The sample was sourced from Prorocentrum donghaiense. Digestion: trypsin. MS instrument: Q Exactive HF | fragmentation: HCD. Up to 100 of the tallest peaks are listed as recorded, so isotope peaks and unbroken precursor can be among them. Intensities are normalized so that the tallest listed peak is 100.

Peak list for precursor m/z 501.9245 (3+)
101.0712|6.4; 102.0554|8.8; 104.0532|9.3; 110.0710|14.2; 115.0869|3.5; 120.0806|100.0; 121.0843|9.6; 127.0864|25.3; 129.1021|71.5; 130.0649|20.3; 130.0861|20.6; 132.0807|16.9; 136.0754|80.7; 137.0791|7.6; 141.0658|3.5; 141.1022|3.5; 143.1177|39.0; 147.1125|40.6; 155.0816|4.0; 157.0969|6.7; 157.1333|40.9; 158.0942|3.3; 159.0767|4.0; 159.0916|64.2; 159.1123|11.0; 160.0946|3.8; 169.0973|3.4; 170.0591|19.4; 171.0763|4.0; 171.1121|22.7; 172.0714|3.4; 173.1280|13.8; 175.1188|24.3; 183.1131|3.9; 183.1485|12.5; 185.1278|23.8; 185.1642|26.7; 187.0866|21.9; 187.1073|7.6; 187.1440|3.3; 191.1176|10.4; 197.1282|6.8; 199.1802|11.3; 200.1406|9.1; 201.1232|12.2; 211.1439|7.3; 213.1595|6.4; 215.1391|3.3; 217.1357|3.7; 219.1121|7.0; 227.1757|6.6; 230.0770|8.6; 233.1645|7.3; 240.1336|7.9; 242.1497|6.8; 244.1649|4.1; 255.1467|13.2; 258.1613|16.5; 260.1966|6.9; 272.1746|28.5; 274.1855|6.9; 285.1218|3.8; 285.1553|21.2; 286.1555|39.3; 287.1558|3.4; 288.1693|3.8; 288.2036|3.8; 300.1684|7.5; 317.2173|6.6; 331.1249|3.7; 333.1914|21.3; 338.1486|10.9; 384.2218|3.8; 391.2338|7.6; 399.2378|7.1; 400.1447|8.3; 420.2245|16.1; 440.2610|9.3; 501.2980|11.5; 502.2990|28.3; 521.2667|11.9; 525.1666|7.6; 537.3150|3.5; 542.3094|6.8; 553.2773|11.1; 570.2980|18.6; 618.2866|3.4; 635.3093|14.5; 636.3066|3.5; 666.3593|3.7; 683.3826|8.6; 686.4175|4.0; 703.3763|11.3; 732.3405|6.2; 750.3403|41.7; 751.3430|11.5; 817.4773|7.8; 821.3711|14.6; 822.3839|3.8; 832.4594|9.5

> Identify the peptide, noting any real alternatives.
VWIGNLADNTSWK
P(correct): 99%

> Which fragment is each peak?
129.1021 -> y1-18, 159.0916 -> imm. W, 750.3403 -> y6, 147.1125 -> y1, 286.1555 -> b2, 333.1914 -> y2, 285.1553 -> int(IGN), 130.0861 -> y1-17, 570.2980 -> b5, 258.1613 -> a2, 420.2245 -> y3, 821.3711 -> y7, 635.3093 -> y5, 521.2667 -> y4, 751.3430 -> y6 iso1, 553.2773 -> y10(2+), 683.3826 -> b6, 399.2378 -> b3, 542.3094 -> a5, 732.3405 -> y6-18, 160.0946 -> imm. W iso1, 666.3593 -> b6-17, 331.1249 -> int(DNT), 636.3066 -> y5 iso1, 287.1558 -> b2 iso1, 618.2866 -> y5-17

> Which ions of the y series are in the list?
y1, y2, y3, y4, y5, y6, y7 and y10.